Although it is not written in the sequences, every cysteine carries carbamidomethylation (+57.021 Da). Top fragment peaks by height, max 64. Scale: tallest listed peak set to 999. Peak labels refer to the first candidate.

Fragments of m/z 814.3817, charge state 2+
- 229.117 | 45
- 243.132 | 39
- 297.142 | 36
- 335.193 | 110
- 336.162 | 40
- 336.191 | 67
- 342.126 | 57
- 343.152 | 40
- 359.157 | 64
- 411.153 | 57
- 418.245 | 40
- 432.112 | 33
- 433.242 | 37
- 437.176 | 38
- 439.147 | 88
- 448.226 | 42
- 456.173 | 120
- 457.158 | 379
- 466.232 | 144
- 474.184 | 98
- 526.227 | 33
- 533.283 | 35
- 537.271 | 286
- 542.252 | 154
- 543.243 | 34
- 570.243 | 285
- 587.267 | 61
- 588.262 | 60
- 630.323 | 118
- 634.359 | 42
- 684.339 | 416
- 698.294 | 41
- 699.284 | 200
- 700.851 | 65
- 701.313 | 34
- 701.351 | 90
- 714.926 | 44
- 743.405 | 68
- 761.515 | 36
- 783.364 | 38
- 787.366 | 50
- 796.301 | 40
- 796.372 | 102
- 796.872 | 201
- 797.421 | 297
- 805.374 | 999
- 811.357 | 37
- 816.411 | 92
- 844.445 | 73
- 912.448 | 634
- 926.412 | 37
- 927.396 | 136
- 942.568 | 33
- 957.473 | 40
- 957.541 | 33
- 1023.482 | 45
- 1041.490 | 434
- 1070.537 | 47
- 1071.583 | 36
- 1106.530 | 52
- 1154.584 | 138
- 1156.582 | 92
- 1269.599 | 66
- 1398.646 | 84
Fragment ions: y(3) (335.193); y(4) (466.232); y(5) (537.271); y(6) (684.339); y(7) (797.421); y(8) (912.448); y(11) (1269.599); y(12) (1398.646); b(3) (359.157); y(4)-H2O (448.226); b(3)-NH3 (342.126); b(6)-H2O (698.294); b(6)-NH3 (699.284); b(8)-H2O (926.412); b(8)-NH3 (927.396); prec-H2O(2+) (805.374); int LD (229.117); int EL (243.132)
Plausible peptides:
1. QTEELDDIFAMSTK (99%)
Elemental formula: C69H110N16O27S | Monoisotopic mass: 1626.7447 Da | Intensity explained: 49% | Backbone bonds with an ion: 8 of 13 | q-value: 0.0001 | Stretches of unproven order: Q1-T2, E4-D6, S12-K14

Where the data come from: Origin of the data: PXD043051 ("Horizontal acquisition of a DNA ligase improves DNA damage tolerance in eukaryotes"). Derived from Adineta vaga. Proteins were proteolysed with trypsin. These spectra were measured on timsTOF Pro.